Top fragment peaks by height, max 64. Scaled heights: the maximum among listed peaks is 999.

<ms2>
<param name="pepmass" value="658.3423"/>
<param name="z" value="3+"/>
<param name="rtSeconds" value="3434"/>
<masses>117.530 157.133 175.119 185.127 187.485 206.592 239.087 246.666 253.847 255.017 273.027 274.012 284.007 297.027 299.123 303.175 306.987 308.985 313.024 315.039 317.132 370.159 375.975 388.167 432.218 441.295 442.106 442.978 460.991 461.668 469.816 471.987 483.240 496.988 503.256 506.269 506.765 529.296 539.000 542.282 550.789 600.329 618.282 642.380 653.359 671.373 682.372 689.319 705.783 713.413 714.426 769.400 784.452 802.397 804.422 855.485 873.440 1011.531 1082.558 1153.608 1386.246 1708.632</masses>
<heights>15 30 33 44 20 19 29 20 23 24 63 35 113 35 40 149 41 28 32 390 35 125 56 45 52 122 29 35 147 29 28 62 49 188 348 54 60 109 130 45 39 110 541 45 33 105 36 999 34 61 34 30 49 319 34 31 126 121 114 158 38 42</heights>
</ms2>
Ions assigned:
* 175.119 = y1+
* 303.175 = y2+
* 432.218 = y3+
* 503.256 = y4+
* 618.282 = y5+
* 689.319 = y6+
* 802.397 = y7+
* 873.440 = y8+
* 542.282 = b10-NH3++
* 1153.608 = b11-H2O+
* 157.133 = int. AI-CO
* 185.127 = int. AI
Rank 1: VKKQASN[+0.9840]LETAIADAEQR
Posterior probability: 65%
Other possibilities: VKKQ[+0.9840]ASNLETAIADAEQR (25%)
Taxon: Homo sapiens
Neutral mass: 1972.005 Da

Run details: This sample is of Homo sapiens origin. The spectra were recorded with HCD fragmentation.